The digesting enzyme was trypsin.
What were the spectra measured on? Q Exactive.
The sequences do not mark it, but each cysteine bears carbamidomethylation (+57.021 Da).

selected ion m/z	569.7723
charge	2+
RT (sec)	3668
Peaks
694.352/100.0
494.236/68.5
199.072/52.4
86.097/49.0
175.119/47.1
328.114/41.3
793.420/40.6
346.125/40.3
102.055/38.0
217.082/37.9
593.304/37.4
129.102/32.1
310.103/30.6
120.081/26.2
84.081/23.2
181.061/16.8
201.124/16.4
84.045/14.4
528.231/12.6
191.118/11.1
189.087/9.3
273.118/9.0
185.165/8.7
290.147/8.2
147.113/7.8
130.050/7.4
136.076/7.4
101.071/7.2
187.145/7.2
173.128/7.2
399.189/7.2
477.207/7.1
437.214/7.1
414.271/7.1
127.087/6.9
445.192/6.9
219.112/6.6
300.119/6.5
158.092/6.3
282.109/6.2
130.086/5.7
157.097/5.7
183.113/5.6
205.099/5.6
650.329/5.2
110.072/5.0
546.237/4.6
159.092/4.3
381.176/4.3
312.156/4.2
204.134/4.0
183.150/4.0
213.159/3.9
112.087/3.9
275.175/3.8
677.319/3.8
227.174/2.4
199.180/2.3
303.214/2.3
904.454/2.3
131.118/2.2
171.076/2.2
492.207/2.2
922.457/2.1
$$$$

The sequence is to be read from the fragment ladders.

Charge 2+ and m/z 569.7723 put the neutral mass of the precursor at 1137.530 Da.

From the C-terminus, the y series, with water plus one proton (19.018) as its origin:
y1 175.119: +156.101 = R
y2 290.147: +115.028 = D
y3 437.214: +147.067 = F
y4 494.236: +57.022 = G
y5 593.304: +99.068 = V
y6 694.352: +101.048 = T
y7 793.420: +99.068 = V
y8 922.457: +129.037 = E
From the end of the y ladder to the whole peptide (MH+): 216.08 = possibly D + T, or E + S (order not shown)

Here is the b series, read from the N-terminus and starting from a proton (1.007):
b1 130.050: +129.043 = maybe E
b2 217.082: +87.032 = S
b3 346.125: +129.043 = E
b4 445.192: +99.067 = V
b5 546.237: +101.045 = T

Result: [129.043]SEVTVGFDR, incomplete where a mass is shown.

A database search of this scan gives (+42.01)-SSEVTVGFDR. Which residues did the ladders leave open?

- (+42.01)-S: calculated 129.043, observed 129.043
Total: 1137.530 Da calculated, 1137.530 Da from the precursor.

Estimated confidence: 99%
Fragment ions: imm. E-H2O at 84.045, a1 at 102.055, imm. R-NH3 at 112.087, imm. F at 120.081, VG-CO internal at 129.102, b1 at 130.050, VG internal at 157.097, y1-NH3 at 158.092, VT-CO internal at 173.128, y1 at 175.119, VT-H2O internal at 183.113, a2 at 189.087, b2-H2O at 199.072, VT internal at 201.124, GF internal at 205.099, b2 at 217.082, y2-NH3 at 273.118, y2 at 290.147, b3-H2O at 328.114, b3 at 346.125, y3 at 437.214, b4 at 445.192, y4-NH3 at 477.207, y4 at 494.236, b5-H2O at 528.231, b5 at 546.237, y5 at 593.304, y6-NH3 at 677.319, y6 at 694.352, y7 at 793.420, y8-H2O at 904.454, y8 at 922.457